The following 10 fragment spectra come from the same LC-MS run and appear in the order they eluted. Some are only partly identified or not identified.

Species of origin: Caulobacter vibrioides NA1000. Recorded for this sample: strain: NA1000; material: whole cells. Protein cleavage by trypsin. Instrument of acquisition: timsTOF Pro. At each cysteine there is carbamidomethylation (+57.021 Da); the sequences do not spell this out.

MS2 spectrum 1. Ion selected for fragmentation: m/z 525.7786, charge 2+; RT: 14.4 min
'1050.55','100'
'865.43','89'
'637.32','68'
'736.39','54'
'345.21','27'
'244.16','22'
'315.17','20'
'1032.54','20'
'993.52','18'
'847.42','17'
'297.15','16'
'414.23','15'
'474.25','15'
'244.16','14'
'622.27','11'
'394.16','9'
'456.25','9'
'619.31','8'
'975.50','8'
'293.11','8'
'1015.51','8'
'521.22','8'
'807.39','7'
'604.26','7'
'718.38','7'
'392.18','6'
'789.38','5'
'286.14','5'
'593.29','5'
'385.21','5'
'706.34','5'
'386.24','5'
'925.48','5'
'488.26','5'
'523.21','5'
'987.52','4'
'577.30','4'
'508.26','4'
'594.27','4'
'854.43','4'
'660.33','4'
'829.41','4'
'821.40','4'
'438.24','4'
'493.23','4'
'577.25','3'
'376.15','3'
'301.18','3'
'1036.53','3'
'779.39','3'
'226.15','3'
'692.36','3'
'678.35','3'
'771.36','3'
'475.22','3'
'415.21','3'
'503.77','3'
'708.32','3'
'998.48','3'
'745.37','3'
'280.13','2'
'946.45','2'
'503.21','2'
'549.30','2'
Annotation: 244.16 (y2), 345.21 (y3), 474.25 (y4), 637.32 (y5), 736.39 (y6), 865.43 (y7), 993.52 (y8), 315.17 (b3), 414.23 (b4), 577.30 (b5), 706.34 (b6), 807.39 (b7), 226.15 (y2-H2O), 456.25 (y4-H2O), 619.31 (y5-H2O), 718.38 (y6-H2O), 847.42 (y7-H2O), 488.26 (y8-H2O²⁺), 297.15 (b3-H2O), 789.38 (b7-H2O), 386.24 (a4), 549.30 (a5), 678.35 (a6), 779.39 (a7), 1050.55 (precursor), 293.11 (int YE), 376.15 (int YET-H2O), 392.18 (int EVY), 394.16 (int YET), 493.23 (int VYET), 521.22 (int EVYE)
Top hit: GKEVYETPK
P(correct): 0.99
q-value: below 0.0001; Residues whose order the peaks leave open: P8-K9

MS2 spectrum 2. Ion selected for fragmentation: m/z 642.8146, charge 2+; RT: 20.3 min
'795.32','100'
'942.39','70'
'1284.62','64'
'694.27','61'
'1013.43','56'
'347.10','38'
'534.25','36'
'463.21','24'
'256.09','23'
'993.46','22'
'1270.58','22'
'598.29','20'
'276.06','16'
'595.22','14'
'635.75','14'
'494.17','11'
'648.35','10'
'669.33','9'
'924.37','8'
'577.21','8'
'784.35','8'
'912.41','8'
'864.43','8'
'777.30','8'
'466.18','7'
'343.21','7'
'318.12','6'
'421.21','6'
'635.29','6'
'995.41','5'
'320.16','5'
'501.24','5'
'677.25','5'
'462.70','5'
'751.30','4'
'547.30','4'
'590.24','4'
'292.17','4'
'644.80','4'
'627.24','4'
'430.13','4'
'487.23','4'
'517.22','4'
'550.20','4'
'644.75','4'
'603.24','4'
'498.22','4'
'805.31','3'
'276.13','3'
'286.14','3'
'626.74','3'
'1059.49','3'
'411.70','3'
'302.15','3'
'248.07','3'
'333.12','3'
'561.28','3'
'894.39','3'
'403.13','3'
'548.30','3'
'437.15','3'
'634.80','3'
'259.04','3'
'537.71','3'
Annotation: 343.21 (y3), 547.30 (y5), 648.35 (y6), 864.43 (y8), 993.46 (y9), 561.28 (y10²⁺), 292.17 (b2), 421.21 (b3), 463.21 (b8-NH3²⁺), 1284.62 (precursor)
Top hit: YKETDTGFPAR
P(correct): 0.90
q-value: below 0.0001; Residues whose order the peaks leave open: T4-D5, G7-F8, P9-R11

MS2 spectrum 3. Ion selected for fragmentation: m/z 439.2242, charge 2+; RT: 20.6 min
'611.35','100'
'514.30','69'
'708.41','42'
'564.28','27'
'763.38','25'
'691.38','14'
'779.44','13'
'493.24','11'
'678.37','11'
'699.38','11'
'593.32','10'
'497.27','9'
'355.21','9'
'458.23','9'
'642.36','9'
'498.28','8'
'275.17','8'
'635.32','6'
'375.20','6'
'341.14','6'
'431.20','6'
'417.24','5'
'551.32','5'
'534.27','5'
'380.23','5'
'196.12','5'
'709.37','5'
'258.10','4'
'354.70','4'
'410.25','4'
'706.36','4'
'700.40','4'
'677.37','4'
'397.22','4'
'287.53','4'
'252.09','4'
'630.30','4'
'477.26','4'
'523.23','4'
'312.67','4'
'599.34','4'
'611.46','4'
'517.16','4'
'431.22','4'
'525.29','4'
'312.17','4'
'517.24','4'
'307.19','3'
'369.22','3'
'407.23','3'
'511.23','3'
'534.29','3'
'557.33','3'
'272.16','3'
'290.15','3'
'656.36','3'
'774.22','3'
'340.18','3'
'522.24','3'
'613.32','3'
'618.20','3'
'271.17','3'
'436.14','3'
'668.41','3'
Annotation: 275.17 (y3), 493.24 (y5), 564.28 (y6), 677.37 (y7)
Top hit: AELASMAGK
P(correct): 0.90
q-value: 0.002; Residues whose order the peaks leave open: A1-E2, S5-M6, A7-K9

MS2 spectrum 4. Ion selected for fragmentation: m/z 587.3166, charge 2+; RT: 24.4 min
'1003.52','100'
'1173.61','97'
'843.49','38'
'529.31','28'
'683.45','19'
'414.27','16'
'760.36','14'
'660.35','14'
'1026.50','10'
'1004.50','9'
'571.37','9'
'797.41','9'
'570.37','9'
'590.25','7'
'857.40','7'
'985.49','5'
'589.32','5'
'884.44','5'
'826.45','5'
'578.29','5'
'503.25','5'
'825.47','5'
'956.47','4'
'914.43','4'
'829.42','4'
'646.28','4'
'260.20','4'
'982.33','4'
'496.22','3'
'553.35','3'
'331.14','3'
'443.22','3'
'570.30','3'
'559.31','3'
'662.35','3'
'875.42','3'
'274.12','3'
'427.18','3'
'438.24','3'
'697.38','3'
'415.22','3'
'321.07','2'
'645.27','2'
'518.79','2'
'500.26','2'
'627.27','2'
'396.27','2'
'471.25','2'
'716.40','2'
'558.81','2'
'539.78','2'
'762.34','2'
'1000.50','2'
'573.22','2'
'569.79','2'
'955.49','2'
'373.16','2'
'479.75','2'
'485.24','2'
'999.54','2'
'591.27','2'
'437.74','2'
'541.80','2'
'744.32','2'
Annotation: 260.20 (y2), 414.27 (y4), 570.37 (y5), 683.45 (y6), 843.49 (y7), 1003.52 (y8), 558.81 (y9²⁺), 331.14 (b3), 760.36 (b6), 857.40 (b7), 914.43 (b8), 553.35 (y5-NH3), 826.45 (y7-NH3), 829.42 (a7), 274.12 (int IC), 321.07 (int CC), 590.25 (int CCLR), 559.31 (y9²⁺+i)
Top hit: GICCLRPGIK
P(correct): 0.99
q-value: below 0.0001; Residues whose order the peaks leave open: I9-K10
Probable co-eluting peptide: FAASHMPGSLR (2+), giving 529.31 (y5), 660.35 (y6), 797.41 (y7), 884.44 (y8)

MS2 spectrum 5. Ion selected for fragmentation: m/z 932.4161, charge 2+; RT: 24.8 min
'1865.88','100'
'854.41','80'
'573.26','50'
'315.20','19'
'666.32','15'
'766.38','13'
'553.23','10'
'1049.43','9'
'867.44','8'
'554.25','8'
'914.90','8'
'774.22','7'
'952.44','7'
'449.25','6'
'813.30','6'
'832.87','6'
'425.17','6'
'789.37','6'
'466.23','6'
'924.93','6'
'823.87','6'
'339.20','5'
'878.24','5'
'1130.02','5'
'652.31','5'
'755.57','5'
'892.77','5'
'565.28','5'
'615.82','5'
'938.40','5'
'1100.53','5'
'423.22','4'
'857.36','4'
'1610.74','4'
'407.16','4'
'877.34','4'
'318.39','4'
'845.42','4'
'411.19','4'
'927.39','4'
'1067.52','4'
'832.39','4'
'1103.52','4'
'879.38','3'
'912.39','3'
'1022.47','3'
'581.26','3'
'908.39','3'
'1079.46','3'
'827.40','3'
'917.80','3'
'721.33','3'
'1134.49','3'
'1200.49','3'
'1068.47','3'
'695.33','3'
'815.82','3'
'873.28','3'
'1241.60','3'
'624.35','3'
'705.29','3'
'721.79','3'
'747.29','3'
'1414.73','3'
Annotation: 573.26 (y5), 952.44 (y8), 425.17 (b4), 553.23 (b5), 666.32 (b6), 1049.43 (b9), 407.16 (b4-H2O)
Top hit: EASHQLMDHELPDADR
P(correct): 0.90
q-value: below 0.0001; Residues whose order the peaks leave open: E1-H4, M7-D8, E10-L11, P12-R16

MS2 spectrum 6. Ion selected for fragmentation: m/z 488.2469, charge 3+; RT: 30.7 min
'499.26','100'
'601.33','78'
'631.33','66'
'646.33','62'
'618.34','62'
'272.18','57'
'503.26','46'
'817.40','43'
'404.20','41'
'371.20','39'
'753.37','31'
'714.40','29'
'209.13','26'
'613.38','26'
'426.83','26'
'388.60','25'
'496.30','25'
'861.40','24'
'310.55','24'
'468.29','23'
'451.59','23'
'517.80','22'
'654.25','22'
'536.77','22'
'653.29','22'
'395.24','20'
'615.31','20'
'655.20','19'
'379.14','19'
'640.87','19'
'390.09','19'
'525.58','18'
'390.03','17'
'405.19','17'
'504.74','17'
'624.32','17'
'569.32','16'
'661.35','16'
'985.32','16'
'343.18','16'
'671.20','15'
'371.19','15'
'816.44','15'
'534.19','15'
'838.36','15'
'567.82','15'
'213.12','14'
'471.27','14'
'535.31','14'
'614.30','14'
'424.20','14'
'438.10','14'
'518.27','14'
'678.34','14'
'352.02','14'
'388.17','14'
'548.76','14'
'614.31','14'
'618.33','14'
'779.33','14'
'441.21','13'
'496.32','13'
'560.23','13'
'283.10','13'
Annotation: 404.20 (y3), 503.26 (y4), 631.33 (y5), 817.40 (y6), 371.20 (b3), 499.26 (b4), 646.33 (b5), 614.30 (y5-NH3), 471.27 (a4), 388.17 (int QVC)
Top hit: VRDQFWQVCPK
P(correct): 0.99
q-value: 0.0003; Residues whose order the peaks leave open: V1-D3, C9-K11

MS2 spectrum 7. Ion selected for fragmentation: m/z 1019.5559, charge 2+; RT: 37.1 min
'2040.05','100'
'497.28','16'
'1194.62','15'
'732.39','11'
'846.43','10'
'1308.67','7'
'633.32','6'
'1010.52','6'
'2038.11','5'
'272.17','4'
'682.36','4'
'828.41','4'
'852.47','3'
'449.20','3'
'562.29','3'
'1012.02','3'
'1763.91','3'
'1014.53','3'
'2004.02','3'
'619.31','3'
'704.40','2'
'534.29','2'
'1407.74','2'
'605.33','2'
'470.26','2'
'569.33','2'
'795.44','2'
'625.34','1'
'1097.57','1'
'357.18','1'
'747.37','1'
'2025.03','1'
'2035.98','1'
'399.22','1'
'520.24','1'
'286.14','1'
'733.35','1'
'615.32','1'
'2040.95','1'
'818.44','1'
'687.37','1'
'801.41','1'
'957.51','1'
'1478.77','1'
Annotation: 957.51 (y9), 1014.53 (y10), 2038.11 (precursor)
Top hit: NVAGLTIQNLGPGQSQVSVR
P(correct): 0.60
Probable co-eluting peptide: YLGDLAVNPSGTGLGQPGAPR (2+), giving 272.17 (y2), 449.20 (b4), 497.28 (y5), 562.29 (b5), 625.34 (y6), 633.32 (b6), 682.36 (y7), 732.39 (b7), 846.43 (b8), 852.47 (y9), 1097.57 (y12), 1194.62 (y13), 1308.67 (y14), 1407.74 (y15), 1478.77 (y16), 1763.91 (y19)

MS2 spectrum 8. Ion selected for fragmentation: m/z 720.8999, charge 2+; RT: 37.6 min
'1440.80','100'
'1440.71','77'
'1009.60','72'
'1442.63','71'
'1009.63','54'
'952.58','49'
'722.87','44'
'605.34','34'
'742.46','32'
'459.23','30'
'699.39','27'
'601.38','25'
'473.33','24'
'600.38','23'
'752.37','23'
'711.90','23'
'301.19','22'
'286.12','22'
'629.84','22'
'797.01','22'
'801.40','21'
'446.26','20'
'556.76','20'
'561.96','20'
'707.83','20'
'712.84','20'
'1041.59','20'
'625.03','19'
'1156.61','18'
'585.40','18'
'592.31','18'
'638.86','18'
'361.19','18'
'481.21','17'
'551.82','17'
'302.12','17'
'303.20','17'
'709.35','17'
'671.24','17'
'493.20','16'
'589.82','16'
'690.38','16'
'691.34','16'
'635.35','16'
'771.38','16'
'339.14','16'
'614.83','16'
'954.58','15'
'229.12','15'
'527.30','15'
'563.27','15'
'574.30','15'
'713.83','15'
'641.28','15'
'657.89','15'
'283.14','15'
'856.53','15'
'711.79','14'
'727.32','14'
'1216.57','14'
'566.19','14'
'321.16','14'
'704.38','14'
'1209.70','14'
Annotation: 600.38 (y5), 742.46 (y7), 952.58 (y9), 1009.60 (y10), 286.12 (b3-H2O), 752.37 (b8-H2O), 711.90 (precursor-H2O²⁺), 1440.80 (precursor)
Top hit: MTAQGPLAAQLALR
P(correct): 0.90
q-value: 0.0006; Residues whose order the peaks leave open: M1-Q4, P6-L7, Q10-R14

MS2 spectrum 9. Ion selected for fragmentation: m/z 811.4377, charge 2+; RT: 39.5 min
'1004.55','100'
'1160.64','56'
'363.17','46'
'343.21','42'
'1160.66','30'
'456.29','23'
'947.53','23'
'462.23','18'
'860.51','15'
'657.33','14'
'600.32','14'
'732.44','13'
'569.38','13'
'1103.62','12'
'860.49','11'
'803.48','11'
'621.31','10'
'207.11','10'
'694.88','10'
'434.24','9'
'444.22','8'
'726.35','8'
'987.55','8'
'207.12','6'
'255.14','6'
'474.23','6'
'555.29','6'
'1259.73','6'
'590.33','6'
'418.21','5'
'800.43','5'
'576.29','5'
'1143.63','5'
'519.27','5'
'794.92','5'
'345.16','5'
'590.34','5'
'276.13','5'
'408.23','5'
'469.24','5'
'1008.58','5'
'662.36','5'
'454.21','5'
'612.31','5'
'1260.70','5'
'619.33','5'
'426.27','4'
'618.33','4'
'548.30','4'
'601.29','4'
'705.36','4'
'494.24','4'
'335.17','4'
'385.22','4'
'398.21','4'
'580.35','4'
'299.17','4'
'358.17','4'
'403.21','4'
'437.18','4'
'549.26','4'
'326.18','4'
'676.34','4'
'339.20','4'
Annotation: 343.21 (y3), 456.29 (y4), 569.38 (y5), 732.44 (y6), 803.48 (y7), 860.49 (y8), 947.53 (y9), 1004.55 (y10), 1103.62 (y11), 1160.64 (y12), 1259.73 (y13), 363.17 (b3), 462.23 (b4), 618.33 (b6), 255.14 (y2-NH3), 326.18 (y3-NH3), 345.16 (b3-H2O), 444.22 (b4-H2O), 600.32 (b6-H2O), 601.29 (b6-NH3), 657.33 (b7-H2O), 207.11 (a2), 335.17 (a3), 434.24 (a4), 590.33 (a6), 276.13 (int FQ)
Top hit: SFQVGVGSGAYLIAPR
P(correct): 0.99
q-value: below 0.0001; Residues whose order the peaks leave open: S1-Q3, A14-R16

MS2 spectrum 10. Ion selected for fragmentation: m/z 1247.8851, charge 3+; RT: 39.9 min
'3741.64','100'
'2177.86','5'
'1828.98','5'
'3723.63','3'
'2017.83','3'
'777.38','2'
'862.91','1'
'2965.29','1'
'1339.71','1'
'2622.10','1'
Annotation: 777.38 (y8), 862.91 (y16²⁺), 2017.83 (b17), 2177.86 (b18), 2622.10 (b22), 2965.29 (b25), 3741.64 (precursor)
Top hit: KINQSSCNQDYSCVEGFCPSFITLEGAESAQSK
P(correct): 0.60